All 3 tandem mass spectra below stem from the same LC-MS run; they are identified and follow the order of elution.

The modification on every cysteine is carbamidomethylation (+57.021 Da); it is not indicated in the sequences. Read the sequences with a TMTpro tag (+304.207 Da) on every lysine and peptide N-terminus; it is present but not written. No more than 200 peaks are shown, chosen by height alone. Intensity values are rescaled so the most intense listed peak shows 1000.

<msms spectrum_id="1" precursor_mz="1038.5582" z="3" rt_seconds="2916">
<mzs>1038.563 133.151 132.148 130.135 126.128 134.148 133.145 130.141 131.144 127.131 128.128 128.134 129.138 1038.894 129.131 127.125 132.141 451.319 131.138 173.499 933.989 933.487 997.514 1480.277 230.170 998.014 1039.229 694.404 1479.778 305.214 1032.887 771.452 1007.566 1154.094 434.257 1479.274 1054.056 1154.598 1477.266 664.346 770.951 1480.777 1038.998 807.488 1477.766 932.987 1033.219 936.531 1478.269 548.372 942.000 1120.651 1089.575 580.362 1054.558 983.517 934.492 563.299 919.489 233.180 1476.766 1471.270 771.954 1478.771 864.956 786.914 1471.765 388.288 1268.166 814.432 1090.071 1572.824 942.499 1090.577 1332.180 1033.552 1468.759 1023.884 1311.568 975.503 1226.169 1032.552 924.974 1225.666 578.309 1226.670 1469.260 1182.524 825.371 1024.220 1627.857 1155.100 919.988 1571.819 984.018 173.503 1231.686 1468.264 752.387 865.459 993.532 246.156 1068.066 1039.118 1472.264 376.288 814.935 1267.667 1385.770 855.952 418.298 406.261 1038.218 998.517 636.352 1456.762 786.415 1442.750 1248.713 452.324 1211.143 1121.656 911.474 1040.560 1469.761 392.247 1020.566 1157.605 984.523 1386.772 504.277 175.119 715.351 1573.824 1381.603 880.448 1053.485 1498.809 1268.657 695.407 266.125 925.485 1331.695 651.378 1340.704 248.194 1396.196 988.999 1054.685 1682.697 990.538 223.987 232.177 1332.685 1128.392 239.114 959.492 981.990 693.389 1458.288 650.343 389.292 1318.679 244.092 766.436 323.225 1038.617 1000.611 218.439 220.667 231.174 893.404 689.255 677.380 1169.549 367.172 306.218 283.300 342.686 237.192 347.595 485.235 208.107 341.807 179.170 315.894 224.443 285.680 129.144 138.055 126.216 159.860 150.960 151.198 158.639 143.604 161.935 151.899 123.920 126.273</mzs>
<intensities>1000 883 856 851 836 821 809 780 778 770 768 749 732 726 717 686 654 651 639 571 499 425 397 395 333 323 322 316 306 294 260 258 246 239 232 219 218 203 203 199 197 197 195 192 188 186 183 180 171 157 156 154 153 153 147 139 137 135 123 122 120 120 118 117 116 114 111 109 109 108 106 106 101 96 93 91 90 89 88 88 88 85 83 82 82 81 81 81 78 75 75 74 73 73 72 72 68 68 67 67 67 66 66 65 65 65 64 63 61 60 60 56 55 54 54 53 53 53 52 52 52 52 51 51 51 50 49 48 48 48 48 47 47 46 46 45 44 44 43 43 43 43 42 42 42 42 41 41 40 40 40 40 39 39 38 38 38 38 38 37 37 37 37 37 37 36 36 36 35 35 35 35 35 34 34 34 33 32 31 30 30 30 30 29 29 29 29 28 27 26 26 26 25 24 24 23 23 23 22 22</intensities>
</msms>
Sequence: EETPGQRPVVTETHQLAELNEK
Estimated confidence: near certain
Explained intensity: 71%
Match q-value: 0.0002
Identified fragments: reporter 126.128; reporter 127.125; reporter 127.131; reporter 128.128; reporter 128.134; reporter 129.131; reporter 129.138; reporter 129.144; reporter 130.135; reporter 130.141; reporter 131.138; reporter 131.144; reporter 132.141; reporter 132.148; reporter 133.145; reporter 133.151; reporter 134.148; int(TH) 239.114; int(NE) 244.092; int(HQ) 266.125; tag ion 305.214; tag ion M+1 306.218; int(THQ) 367.172; a1 406.261; b1 434.257; y1 451.319; y1 M+1 452.324; b2 563.299; y2 580.362; a3 636.352; b3 664.346; y3-NH3 677.380; y9^2 693.389; y3 694.404; y3 M+1 695.407; y4 807.488; b12^2 814.432; b12^2 M+1 814.935; b13-H2O^2 855.952; b13^2 864.956; b13^2 M+1 865.459; b14-NH3^2 924.974; b14^2 933.487; b14^2 M+1 933.989; b14^2 M+2 934.492; y5 936.531; b15-NH3^2 988.999; y6-NH3 990.538; b15^2 997.514; b15^2 M+1 998.014; b15^2 M+2 998.517; y6 1007.566; p-H2O^3 1032.552; p-NH3^3 1032.887; p-NH3^3 M+1 1033.219; p-NH3^3 M+2 1033.552; p^3 1038.563; p^3 M+1 1038.894; p^3 M+2 1039.229; b16^2 1054.056; b16^2 M+1 1054.558; b17^2 1089.575; b17^2 M+1 1090.071; b17^2 M+2 1090.577; y7 1120.651; y7 M+1 1121.656; b18^2 1154.094; b18^2 M+1 1154.598; b18^2 M+2 1155.100; y19^2 1225.666; y19^2 M+1 1226.169; y19^2 M+2 1226.670; y8-NH3 1231.686; y8 1248.713; b20^2 1267.667; b20^2 M+1 1268.166; b20^2 M+2 1268.657; y21-H2O^2 1331.695; b21^2 1332.180; b21^2 M+1 1332.685; y21^2 1340.704; y9 1385.770; y9 M+1 1386.772; b11 1498.809; b12 1627.857

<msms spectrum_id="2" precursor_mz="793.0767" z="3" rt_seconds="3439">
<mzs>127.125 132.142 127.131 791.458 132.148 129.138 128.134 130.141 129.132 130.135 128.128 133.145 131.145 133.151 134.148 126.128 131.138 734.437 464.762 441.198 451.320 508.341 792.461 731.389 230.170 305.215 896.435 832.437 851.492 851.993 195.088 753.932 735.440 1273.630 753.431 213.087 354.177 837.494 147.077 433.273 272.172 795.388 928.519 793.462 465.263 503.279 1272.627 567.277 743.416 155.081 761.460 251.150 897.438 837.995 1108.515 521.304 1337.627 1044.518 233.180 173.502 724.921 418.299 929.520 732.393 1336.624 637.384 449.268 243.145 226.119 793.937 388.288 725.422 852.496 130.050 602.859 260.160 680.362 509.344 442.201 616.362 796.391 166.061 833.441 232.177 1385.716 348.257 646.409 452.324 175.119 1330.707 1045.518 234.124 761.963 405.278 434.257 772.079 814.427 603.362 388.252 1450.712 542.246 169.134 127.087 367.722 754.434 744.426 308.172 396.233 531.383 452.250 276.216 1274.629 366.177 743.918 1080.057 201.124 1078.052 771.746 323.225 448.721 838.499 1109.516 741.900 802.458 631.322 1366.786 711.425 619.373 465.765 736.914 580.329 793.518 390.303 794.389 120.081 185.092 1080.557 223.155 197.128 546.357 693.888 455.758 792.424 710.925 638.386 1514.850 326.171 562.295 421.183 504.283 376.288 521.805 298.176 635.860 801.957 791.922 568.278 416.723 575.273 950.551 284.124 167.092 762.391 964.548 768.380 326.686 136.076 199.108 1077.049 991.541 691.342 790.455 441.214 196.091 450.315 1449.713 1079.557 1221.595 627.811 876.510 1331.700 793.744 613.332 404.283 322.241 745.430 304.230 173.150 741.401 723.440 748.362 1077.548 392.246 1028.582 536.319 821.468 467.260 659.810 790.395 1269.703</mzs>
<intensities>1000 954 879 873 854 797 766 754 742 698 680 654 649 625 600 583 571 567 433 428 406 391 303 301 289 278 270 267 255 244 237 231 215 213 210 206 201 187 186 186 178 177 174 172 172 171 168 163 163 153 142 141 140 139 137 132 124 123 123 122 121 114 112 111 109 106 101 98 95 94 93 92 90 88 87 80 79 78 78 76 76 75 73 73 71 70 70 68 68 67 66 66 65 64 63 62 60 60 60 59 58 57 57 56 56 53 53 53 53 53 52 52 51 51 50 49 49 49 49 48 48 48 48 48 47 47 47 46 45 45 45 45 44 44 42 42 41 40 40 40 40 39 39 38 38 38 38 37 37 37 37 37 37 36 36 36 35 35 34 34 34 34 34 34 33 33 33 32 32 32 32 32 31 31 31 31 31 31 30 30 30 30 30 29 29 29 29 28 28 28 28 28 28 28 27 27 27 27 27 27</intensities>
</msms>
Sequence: M(ox)DIDTPDIDIHGPEGK
Estimated confidence: near certain
Explained intensity: 71%
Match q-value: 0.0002
Protein match: AHNAK nucleoprotein (Ahnak, A0ABK0LFP9)
Identified fragments: reporter 126.128; reporter 127.125; reporter 127.131; reporter 128.128; reporter 128.134; reporter 129.132; reporter 129.138; reporter 130.135; reporter 130.141; reporter 131.138; reporter 131.145; reporter 132.142; reporter 132.148; reporter 133.145; reporter 133.151; reporter 134.148; int(GPE) 284.124; tag ion 305.215; int(IHG) 308.172; int(PDI) 326.171; int(DIH) 366.177; y4^2 367.722; y5^2 396.233; int(HGPE) 421.183; int(PDID) 441.198; int(PDID) M+1 442.201; y1 451.320; b1 452.250; y1 M+1 452.324; y6-H2O^2 455.758; y6^2 464.762; y6^2 M+1 465.263; y6^2 M+2 465.765; b2-CH4SO 503.279; b2-CH4SO M+1 504.283; y2 508.341; y2 M+1 509.344; y7^2 521.304; y7^2 M+1 521.805; b2 567.277; b2 M+1 568.278; b3-CH4SO 616.362; y3-H2O 619.373; y3 637.384; y3 M+1 638.386; b3 680.362; int(PDIDIH) 691.342; b4-CH4SO 731.389; b4-CH4SO M+1 732.393; y4 734.437; y4 M+1 735.440; y11^2 741.401; y11^2 M+1 741.900; p-CH4SO^3 771.746; p-CH4SO^3 M+1 772.079; y5 791.458; y5 M+1 792.461; y5 M+2 793.462; b4 795.388; b4 M+1 796.391; b5-CH4SO 832.437; b5-CH4SO M+1 833.441; b5 896.435; b5 M+1 897.438; y6 928.519; y6 M+1 929.520; b7-CH4SO 1044.518; b7-CH4SO M+1 1045.518; b7 1108.515; b7 M+1 1109.516; b8 1221.595; y9 1269.703; b9-CH4SO 1272.627; b9-CH4SO M+1 1273.630; b9-CH4SO M+2 1274.629; b9 1336.624; b9 M+1 1337.627; b10-CH4SO 1385.716; b10 1449.713

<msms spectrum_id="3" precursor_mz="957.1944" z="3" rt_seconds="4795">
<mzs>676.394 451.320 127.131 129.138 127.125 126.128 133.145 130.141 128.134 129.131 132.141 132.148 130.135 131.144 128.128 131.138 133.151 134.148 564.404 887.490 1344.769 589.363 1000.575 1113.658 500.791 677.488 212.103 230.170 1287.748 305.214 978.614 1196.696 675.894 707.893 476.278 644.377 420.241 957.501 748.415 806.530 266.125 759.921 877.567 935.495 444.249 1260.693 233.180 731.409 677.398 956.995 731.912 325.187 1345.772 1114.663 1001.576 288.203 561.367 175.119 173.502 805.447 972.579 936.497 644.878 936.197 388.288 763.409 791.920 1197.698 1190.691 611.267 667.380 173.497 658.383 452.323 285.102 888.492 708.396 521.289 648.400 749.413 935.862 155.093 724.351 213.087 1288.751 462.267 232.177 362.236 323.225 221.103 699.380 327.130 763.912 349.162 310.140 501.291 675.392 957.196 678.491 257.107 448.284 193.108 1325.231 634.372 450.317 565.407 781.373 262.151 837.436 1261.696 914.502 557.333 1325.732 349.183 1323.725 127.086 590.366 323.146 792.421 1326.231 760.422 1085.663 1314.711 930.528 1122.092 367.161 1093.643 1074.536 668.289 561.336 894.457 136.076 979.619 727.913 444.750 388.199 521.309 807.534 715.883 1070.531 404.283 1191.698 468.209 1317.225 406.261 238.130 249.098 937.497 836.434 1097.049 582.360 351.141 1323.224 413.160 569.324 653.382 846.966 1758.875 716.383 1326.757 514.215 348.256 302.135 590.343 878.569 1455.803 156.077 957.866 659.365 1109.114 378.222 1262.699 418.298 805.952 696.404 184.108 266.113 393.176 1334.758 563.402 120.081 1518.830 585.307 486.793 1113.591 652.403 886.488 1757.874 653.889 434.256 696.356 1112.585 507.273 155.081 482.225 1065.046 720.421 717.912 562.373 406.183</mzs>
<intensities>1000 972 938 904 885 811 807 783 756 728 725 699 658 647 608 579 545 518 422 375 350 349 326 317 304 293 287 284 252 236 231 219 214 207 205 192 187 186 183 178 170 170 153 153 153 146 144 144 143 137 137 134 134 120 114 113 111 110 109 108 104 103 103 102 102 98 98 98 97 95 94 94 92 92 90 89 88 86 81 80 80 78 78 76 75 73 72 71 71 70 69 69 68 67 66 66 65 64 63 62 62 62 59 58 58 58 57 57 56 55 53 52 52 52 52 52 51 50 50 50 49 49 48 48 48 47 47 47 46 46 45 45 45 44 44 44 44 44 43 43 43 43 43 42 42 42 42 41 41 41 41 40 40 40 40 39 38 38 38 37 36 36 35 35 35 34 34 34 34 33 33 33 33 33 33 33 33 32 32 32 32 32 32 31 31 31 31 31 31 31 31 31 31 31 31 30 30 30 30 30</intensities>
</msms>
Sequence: GNLSPNLLM(ox)HQGPPDTAELIK
Estimated confidence: near certain
Explained intensity: 76%
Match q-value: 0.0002
Protein match: Alpha-ketoglutarate dehydrogenase subunit 4 (Kgd4, A0A8I6GIV1)
Identified fragments: reporter 126.128; int(GP-CO) 127.086; reporter 127.125; reporter 127.131; reporter 128.128; reporter 128.134; reporter 129.131; reporter 129.138; reporter 130.135; reporter 130.141; reporter 131.138; reporter 131.144; reporter 132.141; reporter 132.148; reporter 133.145; reporter 133.151; reporter 134.148; int(GP) 155.081; int(PN-CO) 184.108; int(PN) 212.103; int(PD) 213.087; int(HQ-CO) 238.130; int(M(ox)H-CO) 257.107; int(HQ) 266.125; int(M(ox)H) 285.102; int(TAE) 302.135; tag ion 305.214; int(PPD) 310.140; int(HQG) 323.146; int(PNL) 325.187; b1 362.236; int(GPPD) 367.161; int(M(ox)HQ) 413.160; a2 448.284; y1 451.320; y1 M+1 452.323; b2 476.278; int(PPDTA) 482.225; int(PDTAE) 514.215; a3 561.367; a3 M+1 562.373; y2 564.404; y2 M+1 565.407; int(PNLLM(ox)) 585.307; b3 589.363; b3 M+1 590.366; int(PPDTAE) 611.267; y9^2 644.377; y9^2 M+1 644.878; a4 648.400; b4-H2O 658.383; b4-NH3 659.365; b4 676.394; b4 M+1 677.398; y3 677.488; y3 M+1 678.491; b10^2 699.380; y11-H2O^2 727.913; b11^2 763.409; b11^2 M+1 763.912; b12^2 791.920; b12^2 M+1 792.421; y12^2 805.447; y12^2 M+1 805.952; y4 806.530; y4 M+1 807.534; y5 877.567; y5 M+1 878.569; b6 887.490; b6 M+1 888.492; p-CH4SO^3 935.862; p-CH4SO^3 M+1 936.197; p^3 957.196; a7 972.579; y6 978.614; y6 M+1 979.619; b7 1000.575; b7 M+1 1001.576; a8 1085.663; y7 1093.643; b18^2 1097.049; b8 1113.658; b8 M+1 1114.663; y8 1190.691; y8 M+1 1191.698; b9-CH4SO 1196.696; b9-CH4SO M+1 1197.698; b9 1260.693; b9 M+1 1261.696; b9 M+2 1262.699; y9 1287.748; y9 M+1 1288.751; y10-H2O 1326.757; y10 1344.769; y10 M+1 1345.772; y11-NH3 1455.803; b12-CH4SO 1518.830

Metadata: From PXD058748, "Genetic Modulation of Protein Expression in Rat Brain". Sample origin: Rattus norvegicus. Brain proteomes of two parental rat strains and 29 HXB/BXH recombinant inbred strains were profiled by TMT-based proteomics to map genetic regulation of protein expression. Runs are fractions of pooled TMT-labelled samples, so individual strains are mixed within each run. Sample conditions: material: whole brain. The peptides come from proteins digested with trypsin. Spectra from Orbitrap Fusion, fragmentation method HCD.